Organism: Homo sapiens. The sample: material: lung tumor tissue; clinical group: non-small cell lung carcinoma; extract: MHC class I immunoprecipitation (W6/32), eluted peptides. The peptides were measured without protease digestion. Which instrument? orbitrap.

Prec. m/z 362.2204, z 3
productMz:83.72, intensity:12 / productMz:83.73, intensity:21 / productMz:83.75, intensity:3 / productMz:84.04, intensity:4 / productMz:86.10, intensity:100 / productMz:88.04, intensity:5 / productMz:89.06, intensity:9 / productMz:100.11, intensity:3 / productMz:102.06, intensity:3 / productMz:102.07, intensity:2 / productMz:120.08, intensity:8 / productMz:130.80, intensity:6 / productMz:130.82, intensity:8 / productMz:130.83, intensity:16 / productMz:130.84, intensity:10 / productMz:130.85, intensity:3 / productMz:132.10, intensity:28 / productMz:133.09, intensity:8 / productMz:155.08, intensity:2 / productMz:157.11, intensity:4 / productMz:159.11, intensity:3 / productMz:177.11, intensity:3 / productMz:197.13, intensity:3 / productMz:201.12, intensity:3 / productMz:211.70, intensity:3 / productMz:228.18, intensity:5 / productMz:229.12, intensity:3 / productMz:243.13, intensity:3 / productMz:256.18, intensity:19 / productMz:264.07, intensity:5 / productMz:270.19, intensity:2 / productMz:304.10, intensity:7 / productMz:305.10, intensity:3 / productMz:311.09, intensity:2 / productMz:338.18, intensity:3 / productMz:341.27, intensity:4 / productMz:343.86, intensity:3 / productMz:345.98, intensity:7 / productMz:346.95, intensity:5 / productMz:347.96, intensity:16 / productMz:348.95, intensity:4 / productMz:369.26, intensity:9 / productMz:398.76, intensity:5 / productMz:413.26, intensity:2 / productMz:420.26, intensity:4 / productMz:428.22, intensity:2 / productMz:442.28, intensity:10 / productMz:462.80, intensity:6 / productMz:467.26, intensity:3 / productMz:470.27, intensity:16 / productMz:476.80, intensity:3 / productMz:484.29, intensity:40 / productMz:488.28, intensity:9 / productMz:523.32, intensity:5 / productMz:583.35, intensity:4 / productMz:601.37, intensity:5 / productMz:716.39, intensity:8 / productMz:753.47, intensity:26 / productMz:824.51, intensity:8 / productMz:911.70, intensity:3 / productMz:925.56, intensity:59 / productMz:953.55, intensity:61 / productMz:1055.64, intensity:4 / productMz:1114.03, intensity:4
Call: RVIDLRAEL (confidence 99%)
Modified residues: none
Elemental formula: C47H85N15O14
Precursor error: -0.6 ppm
Matched intensity: 66%
Bond coverage: 7 of 8
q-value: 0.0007
Stretches of unproven order: R1-V2
Identified fragments: 84.04: Imm-E-H2O, 86.10: Imm-L/I, 88.04: Imm-D, 102.06: Imm-E, 120.08: b2-NH3²⁺, 132.10: y1, 201.12: internal ID-CO, 228.18: a2, 229.12: internal ID, 243.13: y2-H2O, 256.18: b2, 270.19: internal LR, 341.27: a3, 369.26: b3, 467.26: b4-NH3, 470.27: y4-H2O, 484.29: b4, 488.28: y4, 583.35: y5-H2O, 601.37: y5, 716.39: y6, 753.47: b6, 824.51: b7, 925.56: a8, 953.55: b8